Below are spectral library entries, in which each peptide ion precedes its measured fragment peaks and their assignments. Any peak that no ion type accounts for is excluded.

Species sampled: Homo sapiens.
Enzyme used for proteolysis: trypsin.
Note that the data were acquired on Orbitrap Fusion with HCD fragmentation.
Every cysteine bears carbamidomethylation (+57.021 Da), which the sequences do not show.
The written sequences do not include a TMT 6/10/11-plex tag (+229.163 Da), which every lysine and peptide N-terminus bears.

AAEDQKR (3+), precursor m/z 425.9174
158.092|130 y1-17
175.119|499 y1
230.170|1000 tag ion
273.213|67 a1
301.206|155 b1
330.720|598 y3^2
372.241|249 b2
388.235|124 y4^2
501.287|171 b3
515.350|86 y2-17
616.312|415 b4
Match probability: 95%

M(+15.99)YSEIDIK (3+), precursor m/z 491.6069
136.075|54 imm Y
201.123|35 int(ID-28)
229.118|13 int(ID)
230.170|299 tag ion
376.275|1000 y1
377.205|34 b1
476.271|14 b2-64
489.359|87 y2
540.266|34 b2
563.300|25 b3-64
604.386|94 y3
609.294|10 b3-18
627.301|24 b3
692.343|56 b4-64
756.341|64 b4
920.461|27 b6-64
Match probability: 99%

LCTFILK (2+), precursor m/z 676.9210
230.169|1000 tag ion
315.256|243 a1
343.253|322 b1
376.275|472 y1
409.154|66 int(CTF)
475.285|58 a2
489.359|295 y2
503.282|186 b2
576.337|54 a3
602.442|160 y3
604.329|180 b3
723.405|126 a4
749.511|108 y4
751.395|391 b4
850.559|82 y5
864.482|264 b5
977.569|107 b6
1010.582|146 y6
Match probability: 99%

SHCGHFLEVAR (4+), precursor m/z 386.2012
120.081|1000 imm F
133.043|54 imm C(cam)
158.092|112 y1-17
175.118|325 y1
227.634|57 b2^2
229.128|107 y2-17
230.170|639 tag ion
246.156|134 y2
289.207|385 a1
307.649|35 b3^2
317.200|73 b1
336.161|40 b4^2
345.229|141 y3
355.116|26 int(HCG)
404.688|205 b5^2
426.268|31 a2
454.262|128 b2
456.258|82 y4-18
474.265|217 y4
478.225|37 b6^2
586.297|50 a3
587.352|79 y5
614.289|100 b3
643.321|22 a4
671.311|220 b4
734.426|33 y6
808.386|22 b5
Match probability: 99%

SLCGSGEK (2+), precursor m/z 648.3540
230.170|1000 tag ion
289.205|131 a1
317.201|368 b1
376.274|277 y1
402.290|126 a2
412.271|24 b2-18
430.284|216 b2
505.316|47 y2
590.315|175 b3
639.346|102 p-18^2
706.389|321 y5
734.368|99 b5
791.390|61 b6
866.419|302 y6
892.437|65 a7
920.432|159 b7
979.504|184 y7
Match probability: 99%

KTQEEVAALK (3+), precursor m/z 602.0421
230.170|1000 tag ion
376.275|698 y1
408.772|71 b3^2
473.297|92 b4^2
489.358|100 y2
537.812|267 b5^2
560.401|105 y3
578.338|59 b6-18^2
587.347|120 b6^2
622.864|131 b7^2
631.436|118 y4
658.383|73 b8^2
730.511|38 y5
988.574|29 y7
1074.603|53 b5
Match probability: 99%